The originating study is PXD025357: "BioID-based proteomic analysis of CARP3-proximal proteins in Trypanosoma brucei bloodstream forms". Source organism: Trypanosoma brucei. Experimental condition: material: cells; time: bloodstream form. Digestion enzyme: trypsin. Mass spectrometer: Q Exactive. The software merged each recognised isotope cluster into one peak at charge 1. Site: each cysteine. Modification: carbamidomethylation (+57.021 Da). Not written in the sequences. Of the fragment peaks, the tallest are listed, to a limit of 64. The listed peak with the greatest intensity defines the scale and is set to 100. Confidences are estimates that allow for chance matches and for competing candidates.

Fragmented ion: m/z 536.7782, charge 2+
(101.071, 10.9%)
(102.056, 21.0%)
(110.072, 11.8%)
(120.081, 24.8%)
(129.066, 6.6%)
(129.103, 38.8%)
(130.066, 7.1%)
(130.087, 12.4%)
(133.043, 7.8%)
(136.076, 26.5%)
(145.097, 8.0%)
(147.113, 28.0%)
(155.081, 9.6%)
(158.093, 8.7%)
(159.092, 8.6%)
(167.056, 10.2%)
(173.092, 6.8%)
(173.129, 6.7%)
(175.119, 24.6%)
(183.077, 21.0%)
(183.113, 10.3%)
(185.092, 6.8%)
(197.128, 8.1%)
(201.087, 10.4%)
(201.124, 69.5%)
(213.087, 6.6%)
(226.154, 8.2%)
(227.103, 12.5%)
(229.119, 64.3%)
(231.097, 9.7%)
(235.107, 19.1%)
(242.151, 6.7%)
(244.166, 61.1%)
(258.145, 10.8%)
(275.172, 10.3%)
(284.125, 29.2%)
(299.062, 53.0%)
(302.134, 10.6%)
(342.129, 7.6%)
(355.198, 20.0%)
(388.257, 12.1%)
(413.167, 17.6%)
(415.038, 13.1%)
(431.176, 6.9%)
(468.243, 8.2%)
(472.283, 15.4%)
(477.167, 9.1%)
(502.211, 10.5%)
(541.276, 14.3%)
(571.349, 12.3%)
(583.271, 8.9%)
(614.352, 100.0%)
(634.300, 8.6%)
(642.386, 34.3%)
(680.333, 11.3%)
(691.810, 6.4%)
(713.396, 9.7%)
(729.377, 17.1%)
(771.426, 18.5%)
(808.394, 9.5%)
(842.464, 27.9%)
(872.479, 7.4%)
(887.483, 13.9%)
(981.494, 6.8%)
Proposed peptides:
  [Acetyl]-SATEAVVEPK 99%
Mods: acetylation on the N-terminus; Molecular formula: C46H77N11O18; Share of listed intensity explained: 35%; Bond coverage: 7 of 9; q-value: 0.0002; Organism: Trypanosoma brucei; Order not fixed by the main ion series: S1-A2, V7-E8
Identified fragments:
147.11	y(1)
244.17	y(2)
472.28	y(4)
571.35	y(5)
642.39	y(6)
771.43	y(7)
872.48	y(8)
201.09	b(2)
302.13	b(3)
431.18	b(4)
502.21	b(5)
129.10	y(1)-H2O
130.09	y(1)-NH3
226.15	y(2)-H2O
355.20	y(3)-H2O
183.08	b(2)-H2O
284.13	b(3)-H2O
413.17	b(4)-H2O
583.27	b(6)-H2O
102.06	a(1)
173.09	a(2)